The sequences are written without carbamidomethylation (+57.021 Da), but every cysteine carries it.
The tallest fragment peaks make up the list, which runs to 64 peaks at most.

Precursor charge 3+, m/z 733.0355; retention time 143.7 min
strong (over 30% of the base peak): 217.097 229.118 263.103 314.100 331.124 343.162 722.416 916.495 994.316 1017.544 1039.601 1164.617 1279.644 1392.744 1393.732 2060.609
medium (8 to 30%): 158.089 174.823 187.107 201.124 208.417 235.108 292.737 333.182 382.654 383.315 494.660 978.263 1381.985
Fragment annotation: [(722.416, "y6"), (916.495, "y8"), (1017.544, "y9"), (1164.617, "y10"), (1279.644, "y11"), (1392.744, "y12"), (263.103, "b2"), (235.108, "a2"), (201.124, "internal LS"), (229.118, "internal DL"), (331.124, "internal SQD"), (343.162, "internal QDV")]
Leading candidate: FDLSQDVIDFTGHSLALYR
Confidence in the match: probable, 90%
Formula: C100H149N25O31
Error: -0.2 ppm
Explained intensity: 57%
Precursor neutral mass: 2196.085 Da
Residues whose order the peaks leave open: F1-D2, L3-V7, G12-H13, S14-R19

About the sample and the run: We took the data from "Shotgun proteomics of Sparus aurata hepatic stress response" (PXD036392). Biological source: Sparus aurata. Cleaved with trypsin. Acquisition was done on Q Exactive.